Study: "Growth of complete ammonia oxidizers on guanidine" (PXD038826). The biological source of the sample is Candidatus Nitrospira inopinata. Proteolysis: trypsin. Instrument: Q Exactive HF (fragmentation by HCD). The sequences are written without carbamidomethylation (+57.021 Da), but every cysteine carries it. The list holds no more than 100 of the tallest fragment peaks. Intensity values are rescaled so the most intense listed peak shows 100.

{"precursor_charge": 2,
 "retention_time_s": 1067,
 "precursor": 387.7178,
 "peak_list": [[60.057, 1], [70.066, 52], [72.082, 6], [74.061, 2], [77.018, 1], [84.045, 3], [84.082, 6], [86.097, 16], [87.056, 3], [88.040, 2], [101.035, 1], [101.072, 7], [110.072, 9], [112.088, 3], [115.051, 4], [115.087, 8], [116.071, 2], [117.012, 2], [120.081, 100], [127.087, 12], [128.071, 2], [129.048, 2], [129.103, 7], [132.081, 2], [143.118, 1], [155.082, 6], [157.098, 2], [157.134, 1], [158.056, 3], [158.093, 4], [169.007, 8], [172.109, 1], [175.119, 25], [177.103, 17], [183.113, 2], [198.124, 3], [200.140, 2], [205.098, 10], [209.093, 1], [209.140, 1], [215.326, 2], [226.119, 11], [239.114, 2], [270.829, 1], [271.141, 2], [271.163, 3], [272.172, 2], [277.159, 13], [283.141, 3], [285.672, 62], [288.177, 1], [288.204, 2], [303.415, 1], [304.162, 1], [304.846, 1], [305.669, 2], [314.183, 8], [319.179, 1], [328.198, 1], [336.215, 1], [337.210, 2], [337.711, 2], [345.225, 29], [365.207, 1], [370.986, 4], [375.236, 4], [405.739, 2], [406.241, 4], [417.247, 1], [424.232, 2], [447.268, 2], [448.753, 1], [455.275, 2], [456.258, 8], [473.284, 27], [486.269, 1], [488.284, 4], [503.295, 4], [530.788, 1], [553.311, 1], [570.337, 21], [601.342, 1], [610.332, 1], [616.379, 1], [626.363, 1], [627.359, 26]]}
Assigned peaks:
y1: 175.119
y2: 288.204
y3: 345.225
y4: 473.284
y5: 570.337
y5^2: 285.672
y6: 627.359
y6^2: 314.183
b2: 205.098
y1-NH3: 158.093
y3-NH3: 328.198
y4-H2O: 455.275
y4-NH3: 456.258
y5-NH3: 553.311
y5-NH3^2: 277.159
y6-NH3: 610.332
y6-NH3^2: 305.669
a2: 177.103
internal-GP-CO: 127.087
internal-GP: 155.082
internal-PQ-CO: 198.124
internal-PQ: 226.119
internal-GPQ: 283.141
immonium P: 70.066
immonium Q-NH3: 84.045
immonium L/I: 86.097
immonium Q: 101.072
immonium R-NH3: 112.088
immonium F: 120.081
ID: FGPQGIR - 99%
Mods: none | Elemental formula: C35H55N11O9 | Matched intensity: 77% | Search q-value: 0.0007 | Protein match: Putative agmatinase 2 (speB, A0A0S4KUT0) | Position in protein: 112-118 | Stretches of unproven order: none